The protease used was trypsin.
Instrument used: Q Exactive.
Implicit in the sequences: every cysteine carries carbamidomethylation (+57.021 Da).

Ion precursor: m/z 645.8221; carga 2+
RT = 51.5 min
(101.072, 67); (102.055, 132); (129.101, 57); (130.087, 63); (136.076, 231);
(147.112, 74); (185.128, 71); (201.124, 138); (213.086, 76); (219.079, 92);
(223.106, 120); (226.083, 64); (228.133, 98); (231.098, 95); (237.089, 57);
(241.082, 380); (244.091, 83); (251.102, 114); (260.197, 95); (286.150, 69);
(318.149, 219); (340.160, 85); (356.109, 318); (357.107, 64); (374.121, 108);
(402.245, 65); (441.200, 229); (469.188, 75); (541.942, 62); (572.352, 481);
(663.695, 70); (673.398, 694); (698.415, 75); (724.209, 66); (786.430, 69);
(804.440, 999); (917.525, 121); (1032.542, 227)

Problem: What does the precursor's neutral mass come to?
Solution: Neutral mass = 2 × (m/z − 1.00728) = 1289.630 Da.

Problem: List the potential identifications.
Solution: EEDIMTGIVQR
Posterior probability: 0.99
Could also be: n/a

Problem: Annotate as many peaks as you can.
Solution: y7 804.440; y6 673.398; y5 572.352; b2-H2O 241.082; b3-H2O 356.109; y9 1032.542; a1 102.055; y8 917.525; b3 374.121; int. VQ 228.133; a2 231.098; b4-H2O 469.188; y7-H2O 786.430; y2-NH3 286.150; immonium Q 101.072; y3 402.245

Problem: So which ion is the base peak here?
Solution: The ion observed at m/z 804.440 is y7. It represents the last 7 residues (MTGIVQR), charge 1+.

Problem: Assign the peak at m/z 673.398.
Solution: The signal at m/z 673.398 corresponds to y6, namely the last 6 residues (TGIVQR), charge 1+.